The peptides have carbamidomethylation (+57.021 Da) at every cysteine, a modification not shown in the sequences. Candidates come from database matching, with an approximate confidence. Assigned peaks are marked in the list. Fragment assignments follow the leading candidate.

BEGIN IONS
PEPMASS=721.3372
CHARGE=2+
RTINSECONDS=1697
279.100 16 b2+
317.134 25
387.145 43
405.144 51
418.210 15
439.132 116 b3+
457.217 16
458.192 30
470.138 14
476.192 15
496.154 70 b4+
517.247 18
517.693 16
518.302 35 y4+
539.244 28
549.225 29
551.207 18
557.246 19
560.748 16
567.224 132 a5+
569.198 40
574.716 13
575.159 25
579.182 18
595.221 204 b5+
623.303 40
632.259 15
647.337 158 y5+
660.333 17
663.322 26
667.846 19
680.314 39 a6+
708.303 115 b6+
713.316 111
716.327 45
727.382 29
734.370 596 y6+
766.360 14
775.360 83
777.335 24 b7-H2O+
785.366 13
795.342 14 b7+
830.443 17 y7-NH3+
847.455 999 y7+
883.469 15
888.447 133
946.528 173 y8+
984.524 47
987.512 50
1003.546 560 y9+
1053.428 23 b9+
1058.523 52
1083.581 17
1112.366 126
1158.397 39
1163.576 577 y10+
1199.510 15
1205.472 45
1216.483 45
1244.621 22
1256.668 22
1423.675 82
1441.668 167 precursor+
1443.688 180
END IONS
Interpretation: DYCGVLSEETLR
Match confidence: 99%
Other candidates: none
Calculated monoisotopic mass: 1440.6555 Da
Precursor error: +3.0 ppm
Intensity explained: 70%
Cleavages seen: 8 of 11
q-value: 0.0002

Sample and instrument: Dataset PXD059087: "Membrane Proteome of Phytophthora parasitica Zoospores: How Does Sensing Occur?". Material from Phytophthora nicotianae was analysed. Proteins were digested with trypsin. MS/MS acquired on timsTOF Pro.